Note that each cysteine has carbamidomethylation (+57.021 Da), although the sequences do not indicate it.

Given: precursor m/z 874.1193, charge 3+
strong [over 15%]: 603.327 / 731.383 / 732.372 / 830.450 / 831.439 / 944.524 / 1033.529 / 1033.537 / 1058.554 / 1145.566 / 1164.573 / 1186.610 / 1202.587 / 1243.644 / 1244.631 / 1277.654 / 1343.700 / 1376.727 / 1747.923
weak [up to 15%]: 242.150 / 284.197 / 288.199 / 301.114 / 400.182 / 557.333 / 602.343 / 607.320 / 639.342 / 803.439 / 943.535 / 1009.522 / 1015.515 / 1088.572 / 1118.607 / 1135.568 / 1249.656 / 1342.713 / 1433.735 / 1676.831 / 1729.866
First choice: LQVEHPVTEMIVGQ(deam)DLVEWQIR
Certainty: 45%
Runners-up: LQVEHPVTEMIVGQDLVEWQ(deam)IR, probability 25%; LQVEHPVTEMIVGQDLVEWQIR at M+1, probability 20%
Fragment assignments, assuming the first:
1164.573	b10
1277.654	b11
1244.631	y10
1058.554	y8
1033.529	b9
731.383	y5
1343.700	y11
1376.727	b12
830.450	y6
602.343	y4
607.320	b5
943.535	y7
1249.656	a11
288.199	y2
242.150	b2
1433.735	b13
1015.515	b9-H2O
803.439	b7

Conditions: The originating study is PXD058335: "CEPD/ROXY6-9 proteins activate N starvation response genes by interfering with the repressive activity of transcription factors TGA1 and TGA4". The origin of the sample is Arabidopsis thaliana. Proximity labeling (TurboID) was used to identify proteins near the glutaredoxin-like protein ROXY9/CEPD in Arabidopsis roots, to understand how CEPDs activate nitrogen starvation response genes through TGA1/TGA4 transcription factors. Roots from UBQ10:HA2-TurboID-ROXY9 lines (cepd quadruple mutant background) and a UBQ10:HA2-TurboID control line, grown under full-nutrition or full-to-low nitrogen transfer regimes, were biotin-labeled in 4 independent experiments. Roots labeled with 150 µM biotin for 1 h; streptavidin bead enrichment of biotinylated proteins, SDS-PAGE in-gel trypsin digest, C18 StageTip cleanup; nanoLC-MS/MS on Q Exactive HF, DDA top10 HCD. Sample details: strain: Col-0; material: root; treatment: biotin 150 µM, 1 h; extract: streptavidin pull-down of biotinylated proteins. Peptides were produced with trypsin as the protease. MS used: Q Exactive HF. Fragment m/z values are singly charged equivalents where a charge could be assigned, and as recorded otherwise.